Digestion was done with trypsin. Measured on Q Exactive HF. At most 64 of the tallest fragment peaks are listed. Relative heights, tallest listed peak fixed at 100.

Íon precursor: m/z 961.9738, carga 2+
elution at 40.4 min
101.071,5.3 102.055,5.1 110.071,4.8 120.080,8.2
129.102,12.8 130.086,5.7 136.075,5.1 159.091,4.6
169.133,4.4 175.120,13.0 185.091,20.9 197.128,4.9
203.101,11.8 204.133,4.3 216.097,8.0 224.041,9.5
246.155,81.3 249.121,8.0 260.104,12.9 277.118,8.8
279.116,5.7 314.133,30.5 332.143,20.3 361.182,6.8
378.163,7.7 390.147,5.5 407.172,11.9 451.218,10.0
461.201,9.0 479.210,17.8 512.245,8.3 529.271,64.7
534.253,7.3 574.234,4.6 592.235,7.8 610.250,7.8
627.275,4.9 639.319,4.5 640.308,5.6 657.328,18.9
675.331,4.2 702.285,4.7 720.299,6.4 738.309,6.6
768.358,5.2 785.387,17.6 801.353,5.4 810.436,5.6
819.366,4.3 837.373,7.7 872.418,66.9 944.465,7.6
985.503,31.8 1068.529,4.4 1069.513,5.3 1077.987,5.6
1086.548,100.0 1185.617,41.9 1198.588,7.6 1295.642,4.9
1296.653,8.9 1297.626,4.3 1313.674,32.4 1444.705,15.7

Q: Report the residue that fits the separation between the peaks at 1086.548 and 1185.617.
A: Measured gap 99.069 versus residue mass 99.068: a match to valine (V).

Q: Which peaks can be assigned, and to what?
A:
m/z 101.071: immonium Q
m/z 102.055: immonium E
m/z 120.080: immonium F
m/z 175.120: y1
m/z 185.091: b2-H2O
m/z 203.101: b2
m/z 216.097: internal SQ
m/z 246.155: y2
m/z 249.121: internal EF-CO
m/z 260.104: internal MQ
m/z 277.118: internal EF
m/z 279.116: internal FM
m/z 314.133: b3-H2O
m/z 332.143: b3
m/z 361.182: y3
m/z 378.163: internal TEF
m/z 407.172: internal FMQ
m/z 451.218: a4
m/z 461.201: b4-H2O
m/z 479.210: b4
m/z 512.245: y5-NH3
m/z 529.271: y5
m/z 592.235: b5-H2O
m/z 610.250: b5
m/z 639.319: y6-H2O
m/z 640.308: y6-NH3
m/z 657.328: y6
m/z 720.299: b6-H2O
m/z 738.309: b6
m/z 768.358: y7-NH3
m/z 785.387: y7
m/z 819.366: b7-H2O
m/z 837.373: b7
m/z 872.418: y8
m/z 985.503: y9
m/z 1068.529: y10-H2O
m/z 1069.513: y10-NH3
m/z 1086.548: y10
m/z 1185.617: y11
m/z 1296.653: y12-NH3
m/z 1313.674: y12
m/z 1444.705: y13

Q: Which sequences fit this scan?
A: TTEFMQVTLSQQPADAR
Chance of being right: 0.90
Other contenders: none found

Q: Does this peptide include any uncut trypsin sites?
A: No missed cleavages.

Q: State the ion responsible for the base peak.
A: m/z 1086.548 is assigned as y10, that is, the last 10 residues (TLSQQPADAR), charge 1+.